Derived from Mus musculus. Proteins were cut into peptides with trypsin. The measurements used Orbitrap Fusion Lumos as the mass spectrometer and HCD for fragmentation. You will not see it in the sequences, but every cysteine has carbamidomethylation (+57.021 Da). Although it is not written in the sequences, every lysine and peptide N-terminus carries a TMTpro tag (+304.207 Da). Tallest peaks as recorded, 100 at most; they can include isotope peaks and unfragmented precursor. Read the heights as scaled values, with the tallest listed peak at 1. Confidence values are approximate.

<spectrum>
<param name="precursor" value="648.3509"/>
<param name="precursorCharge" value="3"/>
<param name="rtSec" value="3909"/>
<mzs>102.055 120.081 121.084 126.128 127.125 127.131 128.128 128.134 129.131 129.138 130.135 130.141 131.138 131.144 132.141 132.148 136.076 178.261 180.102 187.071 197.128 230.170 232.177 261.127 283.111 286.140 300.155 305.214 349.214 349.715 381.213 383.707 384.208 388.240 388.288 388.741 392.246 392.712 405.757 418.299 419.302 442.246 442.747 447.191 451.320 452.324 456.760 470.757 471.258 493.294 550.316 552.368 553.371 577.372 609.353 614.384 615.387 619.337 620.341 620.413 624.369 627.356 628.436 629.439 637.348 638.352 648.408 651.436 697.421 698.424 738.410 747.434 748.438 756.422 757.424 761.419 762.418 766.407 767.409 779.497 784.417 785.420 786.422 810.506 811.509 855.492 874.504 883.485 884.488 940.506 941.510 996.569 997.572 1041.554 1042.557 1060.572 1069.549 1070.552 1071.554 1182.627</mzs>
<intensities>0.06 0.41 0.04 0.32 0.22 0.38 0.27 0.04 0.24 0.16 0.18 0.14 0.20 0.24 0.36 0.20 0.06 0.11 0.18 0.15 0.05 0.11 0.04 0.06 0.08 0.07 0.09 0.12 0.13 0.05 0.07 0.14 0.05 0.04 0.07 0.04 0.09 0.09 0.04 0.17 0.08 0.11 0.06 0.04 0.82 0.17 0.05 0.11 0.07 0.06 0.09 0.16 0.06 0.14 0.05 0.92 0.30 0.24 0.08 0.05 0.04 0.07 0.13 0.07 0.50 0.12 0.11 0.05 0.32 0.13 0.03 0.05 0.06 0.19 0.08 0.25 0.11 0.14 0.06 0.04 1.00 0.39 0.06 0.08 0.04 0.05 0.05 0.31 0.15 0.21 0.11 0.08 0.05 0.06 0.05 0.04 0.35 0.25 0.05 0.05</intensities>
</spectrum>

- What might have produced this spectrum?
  {"STGSFVGELM(+15.99)YK": "90%"}

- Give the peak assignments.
  102.055 = imm. E; 120.081 = imm. F; 121.084 = imm. F isotope; 126.128 = reporter; 127.125 = reporter; 127.131 = reporter; 128.128 = reporter; 128.134 = reporter; 129.131 = reporter; 129.138 = reporter; 130.135 = reporter; 130.141 = reporter; 131.138 = reporter; 131.144 = reporter; 132.141 = reporter; 132.148 = reporter; 136.076 = imm. Y; 187.071 = internal GE; 261.127 = internal LM(+15.99); 286.140 = internal VGE; 300.155 = internal GEL; 305.214 = intact tag; 349.214 = y3-CH4SO++; 349.715 = y3-CH4SO++ isotope; 381.213 = y3++; 392.246 = b1+; 447.191 = internal GELM(+15.99); 451.320 = y1+; 452.324 = y1+ isotope; 493.294 = b2+; 550.316 = b3+; 609.353 = a4+; 614.384 = y2+; 615.387 = y2+ isotope; 619.337 = b4-H2O+; 620.341 = b4-H2O+ isotope; 637.348 = b4+; 638.352 = b4+ isotope; 697.421 = y3-CH4SO+; 698.424 = y3-CH4SO+ isotope; 756.422 = a5+; 757.424 = a5+ isotope; 761.419 = y3+; 762.418 = y3+ isotope; 766.407 = b5-H2O+; 767.409 = b5-H2O+ isotope; 784.417 = b5+; 785.420 = b5+ isotope; 786.422 = b5+ 2nd isotope; 810.506 = y4-CH4SO+; 811.509 = y4-CH4SO+ isotope; 855.492 = a6+; 874.504 = y4+; 883.485 = b6+; 884.488 = b6+ isotope; 940.506 = b7+; 941.510 = b7+ isotope; 996.569 = y6-CH4SO+; 997.572 = y6-CH4SO+ isotope; 1041.554 = a8+; 1042.557 = a8+ isotope; 1060.572 = y6+; 1069.549 = b8+; 1070.552 = b8+ isotope; 1071.554 = b8+ 2nd isotope; 1182.627 = b9+

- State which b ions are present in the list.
  b1, b2, b3, b4, b5, b6, b7, b8 and b9.